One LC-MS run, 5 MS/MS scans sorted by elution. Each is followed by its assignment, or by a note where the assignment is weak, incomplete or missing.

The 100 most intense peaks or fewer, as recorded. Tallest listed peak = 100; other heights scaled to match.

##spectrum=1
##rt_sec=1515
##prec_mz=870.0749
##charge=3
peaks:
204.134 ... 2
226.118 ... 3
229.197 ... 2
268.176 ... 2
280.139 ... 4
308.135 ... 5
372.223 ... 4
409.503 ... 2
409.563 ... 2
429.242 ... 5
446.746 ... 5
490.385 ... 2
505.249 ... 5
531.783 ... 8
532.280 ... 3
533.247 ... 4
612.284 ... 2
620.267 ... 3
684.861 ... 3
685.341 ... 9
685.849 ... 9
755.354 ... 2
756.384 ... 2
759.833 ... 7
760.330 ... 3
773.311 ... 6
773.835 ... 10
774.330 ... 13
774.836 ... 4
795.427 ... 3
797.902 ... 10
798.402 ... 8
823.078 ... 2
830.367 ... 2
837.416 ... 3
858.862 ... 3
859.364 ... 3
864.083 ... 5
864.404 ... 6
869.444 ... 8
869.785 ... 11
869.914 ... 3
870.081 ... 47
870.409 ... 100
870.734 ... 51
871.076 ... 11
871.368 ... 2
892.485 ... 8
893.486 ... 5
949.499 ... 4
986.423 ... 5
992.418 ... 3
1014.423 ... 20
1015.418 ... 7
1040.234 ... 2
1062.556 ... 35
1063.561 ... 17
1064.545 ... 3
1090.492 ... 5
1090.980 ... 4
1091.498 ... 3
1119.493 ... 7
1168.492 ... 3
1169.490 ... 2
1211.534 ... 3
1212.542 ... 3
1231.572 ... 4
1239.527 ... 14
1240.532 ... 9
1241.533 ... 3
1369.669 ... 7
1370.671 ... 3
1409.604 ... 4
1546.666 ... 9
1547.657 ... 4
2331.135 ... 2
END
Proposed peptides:
* GDRGENGSP(ox)GAPGAP(ox)GHP(ox)GPPGPVGPSGK (less likely)
Measured neutral mass: 2607.203 Da
Fragment ions: 204.13 y2; 226.12 GAP internal; 308.14 P(ox)GH internal; 446.75 y10^2+; 531.78 y12^2+; 532.28 y12^2+ M+1; 533.25 PGAP(ox)GH internal; 620.27 b14^2+; 685.34 y15^2+; 685.85 y15^2+ M+1; 773.31 b8; 773.84 b17^2+; 774.33 b17^2+ M+1; 774.84 b17^2+ M+2; 795.43 y9; 797.90 y18^2+; 798.40 y18^2+ M+1; 830.37 b18^2+; 858.86 b19^2+; 859.36 b19^2+ M+1; 864.08 precursor-H2O^3+; 864.40 precursor-NH3^3+; 892.49 y10; 893.49 y10 M+1; 949.50 y11; 986.42 a11; 1014.42 b11; 1015.42 b11 M+1; 1062.56 y12; 1063.56 y12 M+1; 1168.49 b13; 1169.49 b13 M+1; 1211.53 a14; 1212.54 a14 M+1; 1231.57 b28^2+; 1239.53 b14; 1240.53 b14 M+1; 1241.53 b14 M+2; 1369.67 y15; 1370.67 y15 M+1; 1409.60 b16; 1546.67 b17; 1547.66 b17 M+1

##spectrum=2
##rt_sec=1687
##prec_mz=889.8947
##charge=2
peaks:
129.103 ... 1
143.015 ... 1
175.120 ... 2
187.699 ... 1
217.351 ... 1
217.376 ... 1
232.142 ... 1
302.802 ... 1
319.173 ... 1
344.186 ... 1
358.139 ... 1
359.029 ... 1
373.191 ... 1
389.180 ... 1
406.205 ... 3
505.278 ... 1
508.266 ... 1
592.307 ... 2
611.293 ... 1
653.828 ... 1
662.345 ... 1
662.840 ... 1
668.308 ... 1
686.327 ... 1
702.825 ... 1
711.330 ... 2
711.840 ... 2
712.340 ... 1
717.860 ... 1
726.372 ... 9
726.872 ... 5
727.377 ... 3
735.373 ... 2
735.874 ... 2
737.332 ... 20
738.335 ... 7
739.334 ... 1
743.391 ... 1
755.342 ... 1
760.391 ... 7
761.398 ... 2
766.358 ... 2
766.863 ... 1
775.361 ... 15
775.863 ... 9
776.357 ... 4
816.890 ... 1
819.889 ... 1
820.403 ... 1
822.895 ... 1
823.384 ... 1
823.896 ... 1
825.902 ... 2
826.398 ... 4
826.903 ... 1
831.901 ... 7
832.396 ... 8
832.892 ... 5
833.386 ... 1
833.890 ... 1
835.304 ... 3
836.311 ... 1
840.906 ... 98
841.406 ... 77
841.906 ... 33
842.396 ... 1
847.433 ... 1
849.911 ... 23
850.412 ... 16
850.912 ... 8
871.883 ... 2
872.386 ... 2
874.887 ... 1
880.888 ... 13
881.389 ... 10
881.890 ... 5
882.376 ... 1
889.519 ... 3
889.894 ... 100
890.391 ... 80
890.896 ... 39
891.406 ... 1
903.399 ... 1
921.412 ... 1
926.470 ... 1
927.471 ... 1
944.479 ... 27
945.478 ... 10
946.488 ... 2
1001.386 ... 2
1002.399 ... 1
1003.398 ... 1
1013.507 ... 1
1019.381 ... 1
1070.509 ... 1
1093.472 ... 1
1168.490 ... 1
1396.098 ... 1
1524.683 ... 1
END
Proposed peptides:
* GGDGAPRGS(ph)PSPASVSSGR (almost certain)
Intensity explained: 84% | Bond coverage: 13 of 18 | Protein match: Serine/threonine-protein kinase A-Raf (Araf, P04627) | Location: 247-265 | Measured neutral mass: 1777.775 Da
Fragment ions: 175.12 y1; 232.14 y2; 319.17 y3; 358.14 b5; 389.18 y4-NH3; 406.21 y4; 505.28 y5; 592.31 y6; 611.29 b7; 662.35 y14-H3PO4^2+; 668.31 b8; 702.83 y14-NH3^2+; 711.33 y14^2+; 726.37 y16-H3PO4^2+; 726.87 y16-H3PO4^2+ M+1; 727.38 y16-H3PO4^2+ M+2; 737.33 b9-H3PO4; 738.34 b9-H3PO4 M+1; 739.33 b9-H3PO4 M+2; 760.39 y8; 761.40 y8 M+1; 766.36 y16-H2O^2+; 766.86 y16-H2O^2+ M+1; 775.36 y16^2+; 775.86 y16^2+ M+1; 835.30 b9; 836.31 b9 M+1; 840.91 precursor-H3PO4^2+; 841.41 precursor-H3PO4^2+ M+1; 841.91 precursor-H3PO4^2+ M+2; 847.43 y9; 880.89 precursor-H2O^2+; 881.39 precursor-H2O^2+ M+1; 881.89 precursor-H2O^2+ M+2; 889.89 precursor^2+; 890.39 precursor^2+ M+1; 890.90 precursor^2+ M+2; 921.41 b11-H3PO4; 926.47 y10-H2O; 927.47 y10-H2O M+1; 944.48 y10; 945.48 y10 M+1; 946.49 y10 M+2; 1001.39 b11-H2O; 1013.51 y11-H3PO4; 1019.38 b11; 1070.51 y12-H3PO4; 1093.47 y11-H2O; 1168.49 y12

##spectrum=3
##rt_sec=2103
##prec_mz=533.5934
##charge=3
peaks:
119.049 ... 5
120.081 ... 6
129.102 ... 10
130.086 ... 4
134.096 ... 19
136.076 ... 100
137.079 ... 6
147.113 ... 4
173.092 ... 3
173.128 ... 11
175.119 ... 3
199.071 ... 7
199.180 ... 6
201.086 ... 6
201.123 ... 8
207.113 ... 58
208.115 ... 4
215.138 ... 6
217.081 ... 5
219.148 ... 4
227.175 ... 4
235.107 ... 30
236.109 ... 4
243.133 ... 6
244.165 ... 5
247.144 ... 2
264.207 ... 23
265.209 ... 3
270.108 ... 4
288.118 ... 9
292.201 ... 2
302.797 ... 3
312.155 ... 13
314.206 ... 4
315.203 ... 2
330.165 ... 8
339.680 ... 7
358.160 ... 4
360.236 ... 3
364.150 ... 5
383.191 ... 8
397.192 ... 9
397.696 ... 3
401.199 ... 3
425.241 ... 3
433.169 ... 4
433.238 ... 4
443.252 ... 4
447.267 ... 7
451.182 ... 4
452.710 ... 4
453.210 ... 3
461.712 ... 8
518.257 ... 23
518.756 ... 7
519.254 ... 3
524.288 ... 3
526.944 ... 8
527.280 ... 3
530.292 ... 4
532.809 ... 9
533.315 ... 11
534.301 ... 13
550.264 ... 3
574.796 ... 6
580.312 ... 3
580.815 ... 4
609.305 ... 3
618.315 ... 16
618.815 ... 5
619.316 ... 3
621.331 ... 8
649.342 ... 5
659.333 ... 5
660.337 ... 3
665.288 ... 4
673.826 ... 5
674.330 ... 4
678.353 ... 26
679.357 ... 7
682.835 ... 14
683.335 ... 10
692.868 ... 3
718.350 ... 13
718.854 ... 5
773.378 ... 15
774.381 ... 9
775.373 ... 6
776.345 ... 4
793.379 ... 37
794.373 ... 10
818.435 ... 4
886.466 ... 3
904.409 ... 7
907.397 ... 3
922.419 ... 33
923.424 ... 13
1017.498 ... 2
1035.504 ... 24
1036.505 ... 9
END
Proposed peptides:
* YAESILEN(deam)GSSSGRK (almost certain)
Intensity explained: 75% | Bond coverage: 12 of 14 | Protein match: HECT domain E3 ubiquitin protein ligase 4 (Hectd4, E9Q2E4) | Location: 2128-2142 | Measured neutral mass: 1597.758 Da
Fragment ions: 129.10 y1-H2O; 130.09 y1-NH3; 136.08 Y immonium; 137.08 Y immonium M+1; 147.11 y1; 173.09 AE-CO internal; 173.13 SI-CO internal; 199.07 ES-H2O internal; 199.18 IL-CO internal; 201.09 AE internal; 201.12 SI internal; 207.11 a2; 208.12 a2 M+1; 215.14 LE-CO internal; 217.08 ES internal; 227.18 IL internal; 235.11 b2; 236.11 b2 M+1; 243.13 LE internal; 270.11 AES-H2O internal; 288.12 AES internal; 312.16 ESI-H2O internal; 314.21 SIL internal; 330.17 ESI internal; 339.68 y7^2+; 358.16 LEN(deam) internal; 360.24 y3; 364.15 b3; 397.19 y8^2+; 397.70 y8^2+ M+1; 433.17 b4-H2O; 443.25 ESIL internal; 447.27 y4; 451.18 b4; 452.71 y9-H2O^2+; 453.21 y9-H2O^2+ M+1; 461.71 y9^2+; 518.26 y10^2+; 518.76 y10^2+ M+1; 519.25 y10^2+ M+2; 574.80 y11^2+; 609.31 y12-H2O^2+; 618.32 y12^2+; 618.82 y12^2+ M+1; 619.32 y12^2+ M+2; 621.33 y6; 659.33 b6-H2O; 660.34 b6-H2O M+1; 673.83 y13-H2O^2+; 674.33 y13-H2O^2+ M+1; 678.35 y7; 679.36 y7 M+1; 682.84 y13^2+; 683.34 y13^2+ M+1; 718.35 y14^2+; 718.85 y14^2+ M+1; 775.37 y8-H2O; 776.35 y8-NH3; 793.38 y8; 922.42 y9; 923.42 y9 M+1; 1017.50 y10-H2O; 1035.50 y10; 1036.51 y10 M+1

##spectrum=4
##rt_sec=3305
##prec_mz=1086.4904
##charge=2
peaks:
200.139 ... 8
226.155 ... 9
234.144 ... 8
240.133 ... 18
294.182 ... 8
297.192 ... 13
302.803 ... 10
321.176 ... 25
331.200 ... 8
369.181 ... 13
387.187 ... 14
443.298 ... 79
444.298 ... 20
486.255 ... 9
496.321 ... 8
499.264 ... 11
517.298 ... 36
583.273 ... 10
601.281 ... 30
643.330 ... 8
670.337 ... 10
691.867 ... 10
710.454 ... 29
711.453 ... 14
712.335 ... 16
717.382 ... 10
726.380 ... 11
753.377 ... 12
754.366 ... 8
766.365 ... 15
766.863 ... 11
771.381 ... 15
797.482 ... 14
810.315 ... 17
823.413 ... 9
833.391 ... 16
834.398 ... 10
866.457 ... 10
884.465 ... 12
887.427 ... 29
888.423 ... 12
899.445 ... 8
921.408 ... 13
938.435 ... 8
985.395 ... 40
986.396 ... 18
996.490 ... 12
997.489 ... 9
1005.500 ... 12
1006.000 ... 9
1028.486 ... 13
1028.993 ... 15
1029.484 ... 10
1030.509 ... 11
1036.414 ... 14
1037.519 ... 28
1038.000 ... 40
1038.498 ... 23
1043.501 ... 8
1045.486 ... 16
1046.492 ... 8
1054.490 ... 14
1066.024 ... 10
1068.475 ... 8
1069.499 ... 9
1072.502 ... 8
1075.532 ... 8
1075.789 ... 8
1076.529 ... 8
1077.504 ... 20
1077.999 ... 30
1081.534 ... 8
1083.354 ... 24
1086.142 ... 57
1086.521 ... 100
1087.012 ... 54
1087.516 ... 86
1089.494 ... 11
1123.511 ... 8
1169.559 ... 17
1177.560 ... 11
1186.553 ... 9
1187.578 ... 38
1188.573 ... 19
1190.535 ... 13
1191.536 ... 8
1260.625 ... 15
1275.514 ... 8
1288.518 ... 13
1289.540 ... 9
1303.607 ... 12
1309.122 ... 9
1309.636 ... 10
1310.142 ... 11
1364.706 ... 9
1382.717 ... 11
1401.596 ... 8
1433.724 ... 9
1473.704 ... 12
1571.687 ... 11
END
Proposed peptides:
* EKEVDGLLTSDPM(ox)GS(ph)PVSSK (highly likely)
* EKEVDGLLTSDP(ox)MGS(ph)PVSSK (less likely)
Same sequence; the site is what is uncertain.
Intensity explained: 29% | Bond coverage: 9 of 19 | Protein match: Ataxin-2-like protein (Atxn2l, Q7TQH0) | Location: 583-602 | Measured neutral mass: 2170.966 Da
Fragment ions under the best match: 234.14 y2; 240.13 b2-H2O; 321.18 y3; 369.18 b3-H2O; 387.19 b3; 486.26 b4; 517.30 y5; 583.27 b5-H2O; 601.28 b5; 753.38 b7-H2O; 754.37 b7-NH3; 771.38 b7; 866.46 b8-H2O; 884.47 b8; 887.43 y9-H3PO4; 888.42 y9-H3PO4 M+1; 921.41 y9-CH4SO; 985.40 y9; 986.40 y9 M+1; 1054.49 precursor-CH4SO^2+; 1089.49 y11-H3PO4; 1169.56 b11-H2O; 1187.58 b11; 1188.57 b11 M+1; 1190.54 y12-H3PO4; 1191.54 y12-H3PO4 M+1; 1288.52 y12; 1303.61 y13-H3PO4; 1401.60 y13; 1571.69 y15

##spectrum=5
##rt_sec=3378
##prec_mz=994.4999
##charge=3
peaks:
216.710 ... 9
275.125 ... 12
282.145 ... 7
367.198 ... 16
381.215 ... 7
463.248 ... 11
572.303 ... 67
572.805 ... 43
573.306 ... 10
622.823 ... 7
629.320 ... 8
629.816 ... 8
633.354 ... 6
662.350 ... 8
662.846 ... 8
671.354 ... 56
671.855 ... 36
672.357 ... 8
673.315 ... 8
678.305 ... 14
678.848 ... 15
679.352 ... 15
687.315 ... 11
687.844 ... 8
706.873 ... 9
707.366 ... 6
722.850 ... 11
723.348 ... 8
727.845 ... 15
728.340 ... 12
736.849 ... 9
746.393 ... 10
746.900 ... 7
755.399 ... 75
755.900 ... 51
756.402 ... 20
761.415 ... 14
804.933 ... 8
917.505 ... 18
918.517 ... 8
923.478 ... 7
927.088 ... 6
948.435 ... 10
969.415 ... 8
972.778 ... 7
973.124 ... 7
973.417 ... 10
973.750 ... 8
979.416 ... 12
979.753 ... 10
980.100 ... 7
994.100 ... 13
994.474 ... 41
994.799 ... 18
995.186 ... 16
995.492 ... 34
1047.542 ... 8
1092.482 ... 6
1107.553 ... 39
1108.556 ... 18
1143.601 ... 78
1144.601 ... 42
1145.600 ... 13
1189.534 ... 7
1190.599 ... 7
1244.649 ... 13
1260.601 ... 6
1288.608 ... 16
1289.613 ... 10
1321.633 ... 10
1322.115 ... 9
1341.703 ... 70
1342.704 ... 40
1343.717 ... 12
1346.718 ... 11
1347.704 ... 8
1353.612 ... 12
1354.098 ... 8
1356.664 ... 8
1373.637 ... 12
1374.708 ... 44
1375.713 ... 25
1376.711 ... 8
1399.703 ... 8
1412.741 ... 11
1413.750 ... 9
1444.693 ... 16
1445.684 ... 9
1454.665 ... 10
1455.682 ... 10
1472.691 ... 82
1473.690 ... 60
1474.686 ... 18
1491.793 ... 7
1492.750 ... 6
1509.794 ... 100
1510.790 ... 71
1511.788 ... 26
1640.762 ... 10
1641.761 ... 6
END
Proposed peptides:
* SPPVSVNRNSS(ph)PAVPAPTPEGVQAVNTTK (more likely than not)
* SPPVS(ph)VNRNSSPAVPAPTPEGVQAVNTTK (less likely)
* SPPVSVNRNS(ph)SPAVPAPTPEGVQAVNTTK (less likely)
* S(ph)PPVSVNRNSSPAVPAPTPEGVQAVNTTK (less likely)
Same sequence; the site is what is uncertain.
Protein match: Treacle protein (Tcof1, O08784) | Location: 843-871 | Measured neutral mass: 2980.478 Da
Fragment ions under the best match: 282.15 b3; 367.20 PAPT internal; 381.22 b4; 463.25 y4; 572.30 y11^2+; 572.81 y11^2+ M+1; 573.31 y11^2+ M+2; 622.82 y12^2+; 633.35 y6; 662.35 y13-H2O^2+; 662.85 y13-H2O^2+ M+1; 671.35 y13^2+; 671.86 y13^2+ M+1; 672.36 y13^2+ M+2; 678.31 b13-H2O^2+; 687.32 b13^2+; 706.87 y14^2+; 727.85 b14-H2O^2+; 728.34 b14-H2O^2+ M+1; 736.85 b14^2+; 746.39 y15-H2O^2+; 746.90 y15-H2O^2+ M+1; 755.40 y15^2+; 755.90 y15^2+ M+1; 756.40 y15^2+ M+2; 761.42 y7; 804.93 y16^2+; 917.51 y9; 918.52 y9 M+1; 1107.55 b11-H3PO4; 1108.56 b11-H3PO4 M+1; 1143.60 y11; 1144.60 y11 M+1; 1145.60 y11 M+2; 1244.65 y12; 1341.70 y13; 1342.70 y13 M+1; 1343.72 y13 M+2; 1374.71 b14-H3PO4; 1375.71 b14-H3PO4 M+1; 1376.71 b14-H3PO4 M+2; 1412.74 y14; 1413.75 y14 M+1; 1444.69 a14; 1445.68 a14 M+1; 1472.69 b14; 1473.69 b14 M+1; 1474.69 b14 M+2; 1491.79 y15-H2O; 1509.79 y15; 1510.79 y15 M+1; 1511.79 y15 M+2

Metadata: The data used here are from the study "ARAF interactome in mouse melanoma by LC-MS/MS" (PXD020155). The sample was taken from Mus musculus. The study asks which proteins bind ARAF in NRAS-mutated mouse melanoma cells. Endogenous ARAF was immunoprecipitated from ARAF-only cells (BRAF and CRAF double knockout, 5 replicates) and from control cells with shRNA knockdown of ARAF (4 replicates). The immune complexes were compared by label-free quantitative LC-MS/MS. Sample conditions: strain: NRAS-mutated mouse melanoma cells; material: cultured melanoma cells; medium: HAM F-12 with 10% fetal bovine serum; extract: anti-ARAF immunoprecipitation, on-bead tryptic digest. Digestion protease: trypsin. Recorded with HCD fragmentation (instrument: Q Exactive HF-X).